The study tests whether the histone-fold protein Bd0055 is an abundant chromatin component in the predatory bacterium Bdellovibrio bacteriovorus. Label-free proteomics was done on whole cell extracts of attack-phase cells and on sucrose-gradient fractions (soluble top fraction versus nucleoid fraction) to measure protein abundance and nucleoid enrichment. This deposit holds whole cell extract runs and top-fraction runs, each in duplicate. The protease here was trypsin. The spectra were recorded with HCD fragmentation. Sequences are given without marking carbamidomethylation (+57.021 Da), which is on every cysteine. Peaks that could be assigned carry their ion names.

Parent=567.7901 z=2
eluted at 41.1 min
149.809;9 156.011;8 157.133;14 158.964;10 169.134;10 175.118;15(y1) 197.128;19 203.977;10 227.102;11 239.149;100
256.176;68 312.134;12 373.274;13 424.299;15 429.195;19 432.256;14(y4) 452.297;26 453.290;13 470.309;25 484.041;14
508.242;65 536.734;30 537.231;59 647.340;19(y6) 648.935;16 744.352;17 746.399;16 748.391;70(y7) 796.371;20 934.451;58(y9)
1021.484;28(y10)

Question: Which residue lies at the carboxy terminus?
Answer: It is arginine (R).

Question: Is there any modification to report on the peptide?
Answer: None to report.

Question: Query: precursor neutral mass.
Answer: It is 1133.566 Da, since (m/z − 1.00728) × 2 gives that value.

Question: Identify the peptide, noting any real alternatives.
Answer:
1. LSGETSQVASR, probability 99%

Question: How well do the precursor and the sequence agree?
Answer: That is an error of -1.8 ppm, since the calculated m/z is 567.7911.

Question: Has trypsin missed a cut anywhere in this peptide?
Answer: It has none.

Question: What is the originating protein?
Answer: Chemotaxis protein (B9G79_12120, A0A1Z3N9V4, Bdellovibrio bacteriovorus), residues 282 to 292; the same sequence is also encoded elsewhere (other genes: 1).